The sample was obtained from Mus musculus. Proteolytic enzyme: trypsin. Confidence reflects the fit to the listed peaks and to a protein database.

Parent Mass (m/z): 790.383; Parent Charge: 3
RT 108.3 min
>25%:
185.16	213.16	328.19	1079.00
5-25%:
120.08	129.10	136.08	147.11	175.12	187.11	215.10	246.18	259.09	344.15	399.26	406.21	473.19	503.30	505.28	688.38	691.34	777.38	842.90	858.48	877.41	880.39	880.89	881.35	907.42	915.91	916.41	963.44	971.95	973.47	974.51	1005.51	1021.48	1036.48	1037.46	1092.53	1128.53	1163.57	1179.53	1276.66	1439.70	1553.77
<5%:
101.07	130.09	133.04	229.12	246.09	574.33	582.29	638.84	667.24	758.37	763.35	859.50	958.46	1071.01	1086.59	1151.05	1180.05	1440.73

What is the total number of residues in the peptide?
The peptide has 21 residues.

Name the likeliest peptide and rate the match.
LVDVEEMNYLASKGEGEVC[Carbamidomethyl]VK, probability 0.99

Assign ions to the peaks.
[(129.10, "y(1)-H2O"), (130.09, "y(1)-NH3"), (133.04, "imm(C(cam))"), (136.08, "imm(Y)"), (147.11, "y(1)"), (185.16, "a(2)"), (187.11, "VD-CO internal"), (213.16, "b(2)"), (215.10, "VD internal"), (229.12, "VE internal"), (246.09, "MN internal"), (246.18, "y(2)"), (259.09, "EE internal"), (328.19, "b(3)"), (344.15, "DVE internal"), (406.21, "y(3)"), (473.19, "DVEE internal"), (505.28, "y(4)"), (582.29, "y(11)++"), (638.84, "y(12)++"), (691.34, "y(6)"), (777.38, "y(14)++"), (842.90, "y(15)++"), (877.41, "y(8)"), (907.42, "y(16)++"), (963.44, "y(17)-NH3++"), (971.95, "y(17)++"), (973.47, "b(18)-H2O++"), (1005.51, "y(9)"), (1021.48, "y(18)++"), (1079.00, "y(19)++"), (1092.53, "y(10)"), (1128.53, "y(20)++"), (1163.57, "y(11)"), (1276.66, "y(12)"), (1439.70, "y(13)"), (1553.77, "y(14)")]

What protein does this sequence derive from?
Long-chain-fatty-acid--CoA ligase 1 (Acsl1, P41216), residues 492 to 512.

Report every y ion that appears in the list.
y1, y2, y3, y4, y6, y8, y9, y10, y11, y12, y13, y14, y15, y16, y17, y18, y19 and y20.

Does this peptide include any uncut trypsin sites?
Missed cleavages: 1; C-terminal to K13.